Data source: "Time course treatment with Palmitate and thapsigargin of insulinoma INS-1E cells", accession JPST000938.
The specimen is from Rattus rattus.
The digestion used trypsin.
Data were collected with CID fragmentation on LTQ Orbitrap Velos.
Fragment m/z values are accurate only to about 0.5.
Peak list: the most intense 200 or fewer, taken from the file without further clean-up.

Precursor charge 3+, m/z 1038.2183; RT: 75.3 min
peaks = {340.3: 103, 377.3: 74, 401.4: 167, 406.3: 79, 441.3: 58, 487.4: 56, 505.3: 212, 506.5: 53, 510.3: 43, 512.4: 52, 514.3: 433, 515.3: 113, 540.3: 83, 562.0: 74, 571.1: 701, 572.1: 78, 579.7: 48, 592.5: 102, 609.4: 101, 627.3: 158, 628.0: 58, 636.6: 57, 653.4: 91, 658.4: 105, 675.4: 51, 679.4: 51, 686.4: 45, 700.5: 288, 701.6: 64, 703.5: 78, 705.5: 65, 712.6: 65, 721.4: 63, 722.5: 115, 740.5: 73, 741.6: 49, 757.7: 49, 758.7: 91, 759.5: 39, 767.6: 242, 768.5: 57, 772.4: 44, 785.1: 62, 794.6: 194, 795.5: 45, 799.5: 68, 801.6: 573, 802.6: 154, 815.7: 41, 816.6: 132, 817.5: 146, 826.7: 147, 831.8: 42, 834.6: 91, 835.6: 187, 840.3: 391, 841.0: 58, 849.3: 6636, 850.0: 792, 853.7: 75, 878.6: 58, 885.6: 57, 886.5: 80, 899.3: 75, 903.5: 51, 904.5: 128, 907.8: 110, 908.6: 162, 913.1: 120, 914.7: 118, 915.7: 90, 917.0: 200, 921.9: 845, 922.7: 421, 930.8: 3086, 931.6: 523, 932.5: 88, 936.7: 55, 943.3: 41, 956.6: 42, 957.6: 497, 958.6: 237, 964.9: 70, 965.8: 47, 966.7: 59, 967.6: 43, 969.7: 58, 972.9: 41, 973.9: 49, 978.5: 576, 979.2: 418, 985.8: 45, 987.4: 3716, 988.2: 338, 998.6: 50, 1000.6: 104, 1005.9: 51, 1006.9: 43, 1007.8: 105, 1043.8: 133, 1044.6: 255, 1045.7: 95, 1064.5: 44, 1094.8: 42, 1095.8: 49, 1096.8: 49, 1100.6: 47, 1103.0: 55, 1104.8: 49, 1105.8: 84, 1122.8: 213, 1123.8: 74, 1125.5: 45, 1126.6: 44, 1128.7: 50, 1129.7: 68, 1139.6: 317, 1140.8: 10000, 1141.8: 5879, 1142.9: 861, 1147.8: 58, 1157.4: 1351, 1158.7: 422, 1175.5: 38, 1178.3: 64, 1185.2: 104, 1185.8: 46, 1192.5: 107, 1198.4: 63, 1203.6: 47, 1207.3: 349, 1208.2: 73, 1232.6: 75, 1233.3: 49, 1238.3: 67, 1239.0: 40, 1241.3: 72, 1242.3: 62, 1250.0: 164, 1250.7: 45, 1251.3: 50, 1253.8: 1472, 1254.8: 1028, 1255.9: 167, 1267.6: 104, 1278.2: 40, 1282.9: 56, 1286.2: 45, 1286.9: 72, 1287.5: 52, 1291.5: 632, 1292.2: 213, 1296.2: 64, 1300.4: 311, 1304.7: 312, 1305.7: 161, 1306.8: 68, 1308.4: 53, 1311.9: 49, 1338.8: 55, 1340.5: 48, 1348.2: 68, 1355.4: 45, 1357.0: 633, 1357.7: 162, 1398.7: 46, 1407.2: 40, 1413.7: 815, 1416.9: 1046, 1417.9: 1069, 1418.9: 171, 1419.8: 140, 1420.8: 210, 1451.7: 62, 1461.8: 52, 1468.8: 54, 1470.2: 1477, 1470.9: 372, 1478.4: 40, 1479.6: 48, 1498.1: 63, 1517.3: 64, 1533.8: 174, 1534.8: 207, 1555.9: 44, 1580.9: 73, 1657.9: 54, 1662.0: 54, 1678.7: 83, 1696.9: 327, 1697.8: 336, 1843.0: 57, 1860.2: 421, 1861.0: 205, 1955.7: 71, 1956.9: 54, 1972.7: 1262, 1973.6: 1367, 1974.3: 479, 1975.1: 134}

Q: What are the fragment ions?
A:
514.3,y4
700.5,y6
801.6,y7
1140.8,y10
571.1,y10(2+)
1253.8,y11
1416.9,y12
505.3,b2
957.6,b6
1044.6,b7
1696.9,b12
849.3,b12(2+)
930.8,b13(2+)
987.4,b14(2+)
1207.3,b18(2+)
1300.4,b20(2+)
1413.7,b22(2+)
1470.2,b23(2+)
1122.8,y10-H2O
1139.6,b8-H2O
921.9,b13-H2O(2+) or b13-NH3(2+)
506.5,b2 isotope
515.3,y4 isotope
701.6,y6 isotope
802.6,y7 isotope
958.6,b6 isotope
1045.7,b7 isotope
1123.8,y10-H2O isotope
1141.8,y10 isotope
1254.8,y11 isotope
1417.9,y12 isotope
1697.8,b12 isotope

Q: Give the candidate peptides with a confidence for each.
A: [iTRAQ8plex]-TVSSDYSIFDNYYIPEITSVLLLR (very strong)

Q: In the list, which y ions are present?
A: y4, y6, y7, y10, y11 and y12.

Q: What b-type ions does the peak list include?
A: b2, b6, b7, b12, b13, b14, b18, b20, b22 and b23.

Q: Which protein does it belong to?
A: Archaemetzincin-2 (Amz2, Q400C7, Rattus norvegicus), residues 224 to 247.